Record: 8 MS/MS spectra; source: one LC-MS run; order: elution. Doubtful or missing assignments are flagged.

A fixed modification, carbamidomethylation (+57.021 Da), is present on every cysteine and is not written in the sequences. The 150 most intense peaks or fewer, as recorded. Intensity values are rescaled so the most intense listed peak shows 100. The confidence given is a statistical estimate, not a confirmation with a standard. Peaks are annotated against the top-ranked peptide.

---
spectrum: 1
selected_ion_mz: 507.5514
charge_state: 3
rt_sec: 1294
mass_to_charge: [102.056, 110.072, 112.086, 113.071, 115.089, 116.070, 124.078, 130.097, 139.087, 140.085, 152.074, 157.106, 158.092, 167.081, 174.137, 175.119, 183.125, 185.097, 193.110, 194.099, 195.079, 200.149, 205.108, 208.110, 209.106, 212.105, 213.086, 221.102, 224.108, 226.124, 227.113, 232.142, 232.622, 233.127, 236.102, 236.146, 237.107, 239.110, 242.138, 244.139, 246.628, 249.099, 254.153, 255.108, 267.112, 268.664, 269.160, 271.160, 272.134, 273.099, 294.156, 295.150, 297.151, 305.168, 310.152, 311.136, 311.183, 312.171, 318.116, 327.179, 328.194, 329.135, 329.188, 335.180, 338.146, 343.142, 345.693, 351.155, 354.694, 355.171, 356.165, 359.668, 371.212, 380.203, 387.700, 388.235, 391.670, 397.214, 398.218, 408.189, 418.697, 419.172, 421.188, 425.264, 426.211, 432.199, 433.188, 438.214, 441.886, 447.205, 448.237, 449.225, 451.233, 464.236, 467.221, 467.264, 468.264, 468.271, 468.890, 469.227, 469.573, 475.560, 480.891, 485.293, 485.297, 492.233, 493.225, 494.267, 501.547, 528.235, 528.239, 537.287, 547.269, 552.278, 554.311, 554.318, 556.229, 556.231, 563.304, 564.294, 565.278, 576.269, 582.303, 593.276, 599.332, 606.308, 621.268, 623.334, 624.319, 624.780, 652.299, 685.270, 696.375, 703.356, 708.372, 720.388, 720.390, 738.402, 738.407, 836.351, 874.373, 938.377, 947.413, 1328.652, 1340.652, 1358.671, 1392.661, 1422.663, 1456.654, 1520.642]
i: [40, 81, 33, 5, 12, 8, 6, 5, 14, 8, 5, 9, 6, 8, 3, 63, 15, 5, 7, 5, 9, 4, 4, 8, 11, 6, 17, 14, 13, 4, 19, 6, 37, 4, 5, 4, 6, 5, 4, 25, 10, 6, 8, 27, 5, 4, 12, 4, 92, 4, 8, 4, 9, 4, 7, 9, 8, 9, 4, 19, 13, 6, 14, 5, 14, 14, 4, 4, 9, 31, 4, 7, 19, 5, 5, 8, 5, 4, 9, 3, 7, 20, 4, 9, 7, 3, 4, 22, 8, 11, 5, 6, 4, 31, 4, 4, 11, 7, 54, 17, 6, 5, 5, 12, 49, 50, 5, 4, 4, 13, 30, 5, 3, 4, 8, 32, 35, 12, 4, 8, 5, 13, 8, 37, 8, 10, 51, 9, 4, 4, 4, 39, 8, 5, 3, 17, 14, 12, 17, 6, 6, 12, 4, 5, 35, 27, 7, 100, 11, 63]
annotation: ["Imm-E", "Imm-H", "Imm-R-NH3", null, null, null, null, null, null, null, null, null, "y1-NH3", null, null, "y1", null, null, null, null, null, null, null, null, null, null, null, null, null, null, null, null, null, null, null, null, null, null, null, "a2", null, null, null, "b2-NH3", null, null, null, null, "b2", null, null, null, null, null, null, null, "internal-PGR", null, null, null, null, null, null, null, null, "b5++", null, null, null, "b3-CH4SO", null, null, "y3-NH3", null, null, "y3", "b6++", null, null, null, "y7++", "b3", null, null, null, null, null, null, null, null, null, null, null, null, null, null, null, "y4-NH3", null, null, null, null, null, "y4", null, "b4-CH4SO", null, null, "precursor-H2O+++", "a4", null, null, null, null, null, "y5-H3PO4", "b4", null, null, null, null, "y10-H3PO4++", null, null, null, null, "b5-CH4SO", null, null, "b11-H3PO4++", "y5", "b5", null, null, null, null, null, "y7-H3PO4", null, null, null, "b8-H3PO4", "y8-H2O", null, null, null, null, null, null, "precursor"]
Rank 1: RDM(ox)HEPSS(ph)PGRR (prob. 0.70); alternatively RDM(ox)HEPS(ph)SPGRR (prob. 0.25)
The fragments leave the site open.

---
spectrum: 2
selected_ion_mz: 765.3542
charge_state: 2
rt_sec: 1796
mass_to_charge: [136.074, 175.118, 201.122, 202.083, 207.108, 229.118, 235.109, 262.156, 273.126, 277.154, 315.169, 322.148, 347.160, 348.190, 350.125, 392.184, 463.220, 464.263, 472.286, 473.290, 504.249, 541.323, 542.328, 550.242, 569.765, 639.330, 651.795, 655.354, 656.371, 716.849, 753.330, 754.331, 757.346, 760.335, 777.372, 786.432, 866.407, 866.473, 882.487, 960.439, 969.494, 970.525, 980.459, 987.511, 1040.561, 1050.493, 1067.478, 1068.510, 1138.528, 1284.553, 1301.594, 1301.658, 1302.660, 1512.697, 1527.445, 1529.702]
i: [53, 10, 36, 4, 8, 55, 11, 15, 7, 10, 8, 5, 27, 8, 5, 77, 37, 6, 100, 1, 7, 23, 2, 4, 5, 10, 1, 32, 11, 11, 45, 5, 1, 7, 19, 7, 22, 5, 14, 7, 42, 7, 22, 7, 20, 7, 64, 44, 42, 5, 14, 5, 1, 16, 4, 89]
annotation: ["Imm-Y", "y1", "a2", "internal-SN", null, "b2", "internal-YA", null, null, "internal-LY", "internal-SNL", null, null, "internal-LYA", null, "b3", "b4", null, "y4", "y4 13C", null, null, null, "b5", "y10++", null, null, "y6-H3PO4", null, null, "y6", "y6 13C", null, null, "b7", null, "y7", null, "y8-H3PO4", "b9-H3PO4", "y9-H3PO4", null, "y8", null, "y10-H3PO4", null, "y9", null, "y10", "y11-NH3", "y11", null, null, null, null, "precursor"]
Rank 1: DLYASNLNS(ph)PLSR (prob. 0.99)
Chemical formula: C62H101N18O25P; Share of listed intensity explained: 78%; Backbone bonds with an ion: 8 of 12

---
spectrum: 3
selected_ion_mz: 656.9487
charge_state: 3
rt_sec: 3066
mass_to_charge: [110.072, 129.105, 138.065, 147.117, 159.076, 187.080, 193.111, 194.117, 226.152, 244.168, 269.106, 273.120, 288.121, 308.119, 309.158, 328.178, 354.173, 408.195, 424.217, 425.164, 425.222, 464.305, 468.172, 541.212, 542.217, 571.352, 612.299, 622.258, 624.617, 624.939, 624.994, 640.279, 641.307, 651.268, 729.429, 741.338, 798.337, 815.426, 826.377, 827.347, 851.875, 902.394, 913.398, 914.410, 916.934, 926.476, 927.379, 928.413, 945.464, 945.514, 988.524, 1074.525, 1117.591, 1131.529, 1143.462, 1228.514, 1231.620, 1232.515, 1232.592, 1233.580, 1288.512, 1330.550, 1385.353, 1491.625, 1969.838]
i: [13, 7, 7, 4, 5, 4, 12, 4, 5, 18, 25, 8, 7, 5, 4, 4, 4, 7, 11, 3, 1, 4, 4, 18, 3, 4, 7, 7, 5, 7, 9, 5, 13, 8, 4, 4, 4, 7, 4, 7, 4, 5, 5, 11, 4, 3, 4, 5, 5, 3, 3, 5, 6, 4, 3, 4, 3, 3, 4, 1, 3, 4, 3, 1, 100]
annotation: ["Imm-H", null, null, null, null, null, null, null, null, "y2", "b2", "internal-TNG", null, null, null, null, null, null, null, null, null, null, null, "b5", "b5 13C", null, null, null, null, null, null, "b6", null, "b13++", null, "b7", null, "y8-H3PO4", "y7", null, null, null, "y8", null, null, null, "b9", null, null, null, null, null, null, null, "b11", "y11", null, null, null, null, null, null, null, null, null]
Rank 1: HMTNGVTGEESSAKES(ph)PK (prob. 0.85)
Chemical formula: C76H126N23O34PS; Share of listed intensity explained: 27%; Backbone bonds with an ion: 9 of 17

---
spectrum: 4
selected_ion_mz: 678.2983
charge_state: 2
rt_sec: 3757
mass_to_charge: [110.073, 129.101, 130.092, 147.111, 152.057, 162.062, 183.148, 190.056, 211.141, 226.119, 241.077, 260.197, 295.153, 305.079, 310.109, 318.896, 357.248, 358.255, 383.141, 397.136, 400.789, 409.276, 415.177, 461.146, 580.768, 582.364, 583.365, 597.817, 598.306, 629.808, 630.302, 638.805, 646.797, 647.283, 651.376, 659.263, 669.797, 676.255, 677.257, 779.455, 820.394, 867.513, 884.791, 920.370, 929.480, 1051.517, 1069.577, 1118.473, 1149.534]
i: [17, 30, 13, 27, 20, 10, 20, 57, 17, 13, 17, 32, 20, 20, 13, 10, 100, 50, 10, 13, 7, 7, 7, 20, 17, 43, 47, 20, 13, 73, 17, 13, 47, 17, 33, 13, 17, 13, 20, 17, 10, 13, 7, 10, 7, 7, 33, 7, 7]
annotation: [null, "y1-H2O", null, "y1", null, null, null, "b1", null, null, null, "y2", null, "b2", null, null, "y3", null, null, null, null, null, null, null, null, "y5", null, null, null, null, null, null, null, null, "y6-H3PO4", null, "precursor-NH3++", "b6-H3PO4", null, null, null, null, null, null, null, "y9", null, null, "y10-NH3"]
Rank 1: (ac)-M(ox)DSSKS(ph)PQPLK (prob. 0.95)
Chemical formula: C53H91N14O23PS; Share of listed intensity explained: 36%; Backbone bonds with an ion: 6 of 10

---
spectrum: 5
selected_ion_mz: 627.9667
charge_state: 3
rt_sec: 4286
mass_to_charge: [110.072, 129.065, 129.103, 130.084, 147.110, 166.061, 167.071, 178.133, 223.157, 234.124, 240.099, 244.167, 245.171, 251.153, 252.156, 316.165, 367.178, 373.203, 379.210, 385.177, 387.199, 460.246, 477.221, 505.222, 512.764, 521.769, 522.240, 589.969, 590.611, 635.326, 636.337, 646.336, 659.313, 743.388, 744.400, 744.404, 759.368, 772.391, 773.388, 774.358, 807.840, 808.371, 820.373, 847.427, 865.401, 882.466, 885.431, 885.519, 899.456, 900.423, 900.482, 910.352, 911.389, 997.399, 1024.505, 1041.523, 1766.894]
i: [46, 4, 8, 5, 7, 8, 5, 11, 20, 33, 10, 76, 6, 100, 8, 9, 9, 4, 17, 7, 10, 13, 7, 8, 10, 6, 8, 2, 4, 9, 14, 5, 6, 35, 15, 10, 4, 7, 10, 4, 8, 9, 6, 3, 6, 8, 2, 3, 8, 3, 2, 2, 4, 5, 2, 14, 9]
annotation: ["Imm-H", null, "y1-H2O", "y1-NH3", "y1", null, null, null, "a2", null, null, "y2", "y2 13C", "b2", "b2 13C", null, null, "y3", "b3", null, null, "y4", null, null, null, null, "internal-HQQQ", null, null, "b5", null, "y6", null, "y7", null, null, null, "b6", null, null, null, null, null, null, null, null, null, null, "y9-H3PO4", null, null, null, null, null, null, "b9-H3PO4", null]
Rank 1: LHQQQHLSS(ph)PSVSEPK (prob. 0.55); alternatively LHQQQHLS(ph)SPSVSEPK (prob. 0.45)
The fragments leave the site open.

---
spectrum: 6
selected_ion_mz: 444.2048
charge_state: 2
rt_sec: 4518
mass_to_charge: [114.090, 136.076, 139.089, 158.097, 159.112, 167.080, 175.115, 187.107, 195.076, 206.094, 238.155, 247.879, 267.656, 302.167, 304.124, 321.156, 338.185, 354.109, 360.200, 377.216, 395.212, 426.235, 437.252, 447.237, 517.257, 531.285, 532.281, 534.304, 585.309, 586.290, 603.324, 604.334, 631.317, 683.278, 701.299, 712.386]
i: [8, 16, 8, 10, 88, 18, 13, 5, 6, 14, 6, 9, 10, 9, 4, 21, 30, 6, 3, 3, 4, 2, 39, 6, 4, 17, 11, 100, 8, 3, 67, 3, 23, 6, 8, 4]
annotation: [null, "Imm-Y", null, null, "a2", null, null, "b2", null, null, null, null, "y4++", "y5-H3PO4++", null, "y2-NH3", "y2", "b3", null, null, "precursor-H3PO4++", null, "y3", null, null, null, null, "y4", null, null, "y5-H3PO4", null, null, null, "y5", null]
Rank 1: SVS(ph)PVYR (prob. 0.99)
Chemical formula: C36H59N10O14P; Share of listed intensity explained: 68%; Backbone bonds with an ion: 4 of 6

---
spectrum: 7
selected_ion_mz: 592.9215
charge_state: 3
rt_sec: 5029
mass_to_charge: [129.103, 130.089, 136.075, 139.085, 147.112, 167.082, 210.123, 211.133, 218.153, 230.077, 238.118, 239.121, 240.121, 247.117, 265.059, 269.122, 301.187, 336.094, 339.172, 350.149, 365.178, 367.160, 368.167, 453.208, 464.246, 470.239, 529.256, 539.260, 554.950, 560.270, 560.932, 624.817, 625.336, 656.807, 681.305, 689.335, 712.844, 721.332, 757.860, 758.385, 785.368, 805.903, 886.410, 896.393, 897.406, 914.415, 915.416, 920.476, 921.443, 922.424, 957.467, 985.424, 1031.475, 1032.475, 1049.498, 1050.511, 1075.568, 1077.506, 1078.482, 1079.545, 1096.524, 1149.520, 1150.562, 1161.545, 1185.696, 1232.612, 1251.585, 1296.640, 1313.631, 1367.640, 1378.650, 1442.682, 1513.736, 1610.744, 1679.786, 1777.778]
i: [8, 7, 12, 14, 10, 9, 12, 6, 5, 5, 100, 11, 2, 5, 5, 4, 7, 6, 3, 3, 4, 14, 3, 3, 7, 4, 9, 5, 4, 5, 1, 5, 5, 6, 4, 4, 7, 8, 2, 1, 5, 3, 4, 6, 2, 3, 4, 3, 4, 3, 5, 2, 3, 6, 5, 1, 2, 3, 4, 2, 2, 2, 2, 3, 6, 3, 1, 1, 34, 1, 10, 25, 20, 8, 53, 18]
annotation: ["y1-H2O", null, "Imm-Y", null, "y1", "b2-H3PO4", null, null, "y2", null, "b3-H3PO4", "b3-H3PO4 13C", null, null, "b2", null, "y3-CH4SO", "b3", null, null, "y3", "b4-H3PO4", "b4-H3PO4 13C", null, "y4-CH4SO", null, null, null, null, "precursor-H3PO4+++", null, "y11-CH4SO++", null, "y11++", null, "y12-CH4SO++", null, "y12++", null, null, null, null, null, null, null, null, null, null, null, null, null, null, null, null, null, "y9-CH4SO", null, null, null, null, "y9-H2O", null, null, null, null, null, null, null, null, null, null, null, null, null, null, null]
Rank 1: S(ph)PAEPTRDESVYM(ox)AK (prob. 0.90)
Chemical formula: C71H114N19O30PS; Share of listed intensity explained: 39%; Backbone bonds with an ion: 6 of 14

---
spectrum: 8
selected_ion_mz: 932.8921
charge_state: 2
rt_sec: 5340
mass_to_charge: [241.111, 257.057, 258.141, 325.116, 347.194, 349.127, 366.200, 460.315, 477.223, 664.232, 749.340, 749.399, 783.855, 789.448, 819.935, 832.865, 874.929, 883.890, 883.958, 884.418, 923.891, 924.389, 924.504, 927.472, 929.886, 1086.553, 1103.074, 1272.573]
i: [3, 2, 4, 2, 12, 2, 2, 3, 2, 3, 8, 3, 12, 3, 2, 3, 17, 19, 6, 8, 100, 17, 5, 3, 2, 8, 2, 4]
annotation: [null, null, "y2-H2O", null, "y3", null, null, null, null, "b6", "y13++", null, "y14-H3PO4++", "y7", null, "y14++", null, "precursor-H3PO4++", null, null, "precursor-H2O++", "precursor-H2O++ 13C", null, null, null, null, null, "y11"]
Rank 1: EAS(ph)PQADCHSEIIAEK (prob. 0.90)
Chemical formula: C73H118N21O32PS; Share of listed intensity explained: 72%; Backbone bonds with an ion: 6 of 15

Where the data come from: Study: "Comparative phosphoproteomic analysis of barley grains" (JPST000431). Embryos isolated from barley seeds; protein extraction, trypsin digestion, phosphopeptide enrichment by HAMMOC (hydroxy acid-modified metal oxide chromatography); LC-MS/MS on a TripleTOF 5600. Sample details: organism: Hordeum vulgare; material: seed embryo; extract: phosphopeptide enrichment (HAMMOC). Protease: trypsin. Instrument for these spectra: TripleTOF 5600.